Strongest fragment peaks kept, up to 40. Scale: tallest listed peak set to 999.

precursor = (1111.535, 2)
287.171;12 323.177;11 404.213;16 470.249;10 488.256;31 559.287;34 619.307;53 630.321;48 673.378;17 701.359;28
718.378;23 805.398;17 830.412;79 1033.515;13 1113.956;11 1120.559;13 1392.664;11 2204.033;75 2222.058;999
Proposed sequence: PTAFAAAAEGGSASVESVSGADAAK (90%)
Modifications: none
Backbone bonds with an ion: 11 of 24
Observed mass: 2221.055 Da
Order taken from the database: P1-A5, G10-A13, V15-E16, S19-A21, D22-K25
Assigned peaks: 404.213: y4; 619.307: y7; 718.378: y8; 805.398: y9; 1033.515: y11; 1120.559: y12; 1392.664: y16; 488.256: b5; 559.287: b6; 630.321: b7; 701.359: b8; 830.412: b9; 470.249: b5-H2O; 2222.058: parent

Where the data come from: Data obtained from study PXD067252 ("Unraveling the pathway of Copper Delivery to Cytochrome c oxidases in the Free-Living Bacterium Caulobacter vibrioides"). Material from Caulobacter vibrioides NA1000 was analysed. Sample conditions: strain: NA1000; material: whole cells. The protease used was trypsin. Measurements were performed with timsTOF Pro as the instrument.